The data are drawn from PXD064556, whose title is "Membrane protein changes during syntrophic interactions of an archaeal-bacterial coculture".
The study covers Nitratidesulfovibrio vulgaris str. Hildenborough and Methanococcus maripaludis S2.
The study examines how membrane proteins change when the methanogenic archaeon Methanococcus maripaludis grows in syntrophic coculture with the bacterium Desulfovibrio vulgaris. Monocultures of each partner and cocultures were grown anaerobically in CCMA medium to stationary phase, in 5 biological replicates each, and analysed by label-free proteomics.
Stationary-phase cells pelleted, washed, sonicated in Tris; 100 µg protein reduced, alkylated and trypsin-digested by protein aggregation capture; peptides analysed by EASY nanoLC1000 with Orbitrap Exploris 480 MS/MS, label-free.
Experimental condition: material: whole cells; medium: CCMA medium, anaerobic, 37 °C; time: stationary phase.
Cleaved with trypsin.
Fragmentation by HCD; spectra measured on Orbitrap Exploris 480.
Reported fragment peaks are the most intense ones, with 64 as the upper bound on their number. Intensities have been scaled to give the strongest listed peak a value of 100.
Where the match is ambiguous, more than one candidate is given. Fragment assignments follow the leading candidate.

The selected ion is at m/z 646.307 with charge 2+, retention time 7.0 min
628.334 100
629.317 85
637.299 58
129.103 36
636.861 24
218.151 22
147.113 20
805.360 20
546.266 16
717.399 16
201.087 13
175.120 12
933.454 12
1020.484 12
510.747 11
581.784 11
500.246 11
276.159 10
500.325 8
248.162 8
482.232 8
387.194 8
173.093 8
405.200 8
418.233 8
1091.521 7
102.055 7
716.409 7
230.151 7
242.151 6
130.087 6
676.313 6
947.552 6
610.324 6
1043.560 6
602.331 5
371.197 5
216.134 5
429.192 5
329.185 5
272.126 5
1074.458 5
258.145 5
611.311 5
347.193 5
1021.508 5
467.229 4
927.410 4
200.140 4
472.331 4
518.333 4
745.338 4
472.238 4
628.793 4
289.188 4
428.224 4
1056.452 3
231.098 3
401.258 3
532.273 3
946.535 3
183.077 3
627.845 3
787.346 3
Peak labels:
y1 +K 147.113
y2 +A 218.151
y3 +E 347.193
y6 +EAE 676.313
y7 +E 805.360
y8 +K 933.454
y8^2+ 467.229
y9 +S 1020.484
y9^2+ 510.747
y10 +A 1091.521
y10^2+ 546.266
y11^2+ +A 581.784
b2 +EA 201.087
b3 +A 272.126
b7 745.338
b10 +AEE 1074.458
y1-18 129.103
y1-17 130.087
y2-18 200.140
y3-18 329.185
y7-18 787.346
b2-18 183.077
b9-18 927.410
b10-18 1056.452
a1 102.055
a2 173.093
precursor-18^2+ 637.299
Peptide candidates:
  EAASKEEAEEAK: high, 99%
Elemental formula: C52H86N14O24
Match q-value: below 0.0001
Observed mass: 1290.599 Da
Order taken from the database: A8-E9